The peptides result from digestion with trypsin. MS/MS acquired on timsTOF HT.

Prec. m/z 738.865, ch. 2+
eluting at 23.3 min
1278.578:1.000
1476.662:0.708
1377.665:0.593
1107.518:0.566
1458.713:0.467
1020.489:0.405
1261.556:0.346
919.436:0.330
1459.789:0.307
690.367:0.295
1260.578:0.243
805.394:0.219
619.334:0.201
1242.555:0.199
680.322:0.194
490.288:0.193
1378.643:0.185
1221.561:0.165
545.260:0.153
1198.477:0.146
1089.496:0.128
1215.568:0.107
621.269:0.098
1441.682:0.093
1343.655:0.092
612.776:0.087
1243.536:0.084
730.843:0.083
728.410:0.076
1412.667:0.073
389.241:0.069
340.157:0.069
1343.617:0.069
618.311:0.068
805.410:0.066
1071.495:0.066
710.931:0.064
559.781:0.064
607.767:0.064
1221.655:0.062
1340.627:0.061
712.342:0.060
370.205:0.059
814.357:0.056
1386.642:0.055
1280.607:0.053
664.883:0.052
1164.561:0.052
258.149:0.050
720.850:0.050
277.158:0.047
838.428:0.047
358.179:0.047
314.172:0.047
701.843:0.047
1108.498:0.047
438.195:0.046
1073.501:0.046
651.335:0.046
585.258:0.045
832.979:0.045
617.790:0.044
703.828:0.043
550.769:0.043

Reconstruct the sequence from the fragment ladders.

Precursor neutral mass is 1475.715 Da (m/z 738.865, charge state 2+).

y series, reading in from the C-terminus, initial value water plus a proton (19.018):
y? 389.241: +370.223 = a stretch of undetermined residues
y? 490.288: +101.047 = T
y? 619.334: +129.046 = E
y? 690.367: +71.033 = A
y? 805.394: +115.027 = D
y? 919.436: +114.042 = N
y? 1020.489: +101.053 = T
y? 1107.518: +87.029 = S
y? 1221.561: +114.043 = N
y? 1278.578: +57.017 = G
y? 1377.665: +99.087 = V
Taking the last y ion from MH+ leaves 99.06 = V

Sequence with mass gaps: VVGNSTNDAET<370.223>.

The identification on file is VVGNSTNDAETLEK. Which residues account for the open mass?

Gap 370.223 -> LEK (370.222)
Peptide mass: 1475.710 Da (calculated).

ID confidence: 99%
Ion assignments: y(2)-H2O (258.15), b(4) (370.21), y(3) (389.24), y(4) (490.29), y(10)-H2O^2 (545.26), y(5) (619.33), y(13)-H2O^2 (680.32), y(6) (690.37), y(7) (805.39), y(8) (919.44), y(9) (1020.49), y(10)-H2O (1089.50), y(10) (1107.52), y(11) (1221.56), y(12)-H2O (1260.58), y(12)-NH3 (1261.56), y(12) (1278.58), y(13) (1377.67)